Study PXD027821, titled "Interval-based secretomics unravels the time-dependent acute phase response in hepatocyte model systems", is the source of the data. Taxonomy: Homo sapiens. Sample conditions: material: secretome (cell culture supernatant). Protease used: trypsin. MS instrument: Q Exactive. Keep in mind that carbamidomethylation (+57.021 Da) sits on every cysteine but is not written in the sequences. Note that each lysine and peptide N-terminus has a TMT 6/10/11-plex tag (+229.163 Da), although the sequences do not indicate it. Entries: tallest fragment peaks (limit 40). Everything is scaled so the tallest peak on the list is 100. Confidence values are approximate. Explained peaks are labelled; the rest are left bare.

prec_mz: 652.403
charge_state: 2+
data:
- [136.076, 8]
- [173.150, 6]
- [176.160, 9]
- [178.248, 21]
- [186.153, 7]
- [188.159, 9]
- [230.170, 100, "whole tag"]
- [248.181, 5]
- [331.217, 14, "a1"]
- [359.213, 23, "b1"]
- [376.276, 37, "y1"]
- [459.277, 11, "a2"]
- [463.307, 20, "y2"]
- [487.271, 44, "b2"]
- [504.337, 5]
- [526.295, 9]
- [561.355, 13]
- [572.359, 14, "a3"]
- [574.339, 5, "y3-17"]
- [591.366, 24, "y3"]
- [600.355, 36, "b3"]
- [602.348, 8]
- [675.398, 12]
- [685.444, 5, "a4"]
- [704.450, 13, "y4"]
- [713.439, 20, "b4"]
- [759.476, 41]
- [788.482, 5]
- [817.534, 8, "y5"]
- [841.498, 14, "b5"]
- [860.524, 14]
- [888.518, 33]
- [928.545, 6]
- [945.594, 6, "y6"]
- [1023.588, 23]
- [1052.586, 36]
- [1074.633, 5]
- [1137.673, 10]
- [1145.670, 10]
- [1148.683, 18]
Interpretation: EQLIQSK
Posterior probability: 0.99
Intensity explained: 56%
Bonds covered: 6 of 6
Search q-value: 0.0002
From protein: Microtubule-actin cross-linking factor 1, isoforms 1/2/3/4/5 (MACF1, Q9UPN3)
Organism: Homo sapiens
Neutral mass: 1302.791 Da
Order not fixed by the main ion series: none